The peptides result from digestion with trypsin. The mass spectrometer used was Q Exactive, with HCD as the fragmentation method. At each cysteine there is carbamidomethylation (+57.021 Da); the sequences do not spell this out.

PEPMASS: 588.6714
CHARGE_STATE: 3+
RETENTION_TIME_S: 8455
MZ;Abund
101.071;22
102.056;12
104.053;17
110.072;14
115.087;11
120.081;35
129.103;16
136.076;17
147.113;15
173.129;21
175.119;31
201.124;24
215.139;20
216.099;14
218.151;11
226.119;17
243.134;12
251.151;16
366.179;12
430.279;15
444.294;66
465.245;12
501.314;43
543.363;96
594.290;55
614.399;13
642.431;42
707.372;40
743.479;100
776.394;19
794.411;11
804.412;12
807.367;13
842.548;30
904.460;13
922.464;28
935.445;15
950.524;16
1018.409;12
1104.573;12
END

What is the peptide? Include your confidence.
IHDVEISQVTVVGIVR 99%

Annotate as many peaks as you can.
101.071 immonium Q, 102.056 immonium E, 110.072 immonium H, 173.129 int. IS-CO, 175.119 y1, 201.124 int. IS, 215.139 int. EI-CO, 216.099 int. SQ, 243.134 int. EI, 251.151 b2, 366.179 b3, 444.294 y4, 465.245 b4, 543.363 y5, 594.290 b5, 642.431 y6, 707.372 b6, 743.479 y7, 776.394 b7-H2O, 794.411 b7, 842.548 y8, 904.460 b8-H2O, 922.464 b8, 1104.573 b10-H2O

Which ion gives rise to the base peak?
The peak at m/z 743.479 is assigned to y7, which represents the last 7 residues (TVVGIVR), charge 1+.

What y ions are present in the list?
y1, y4, y5, y6, y7 and y8.

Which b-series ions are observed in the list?
b2, b3, b4, b5, b6, b7 and b8.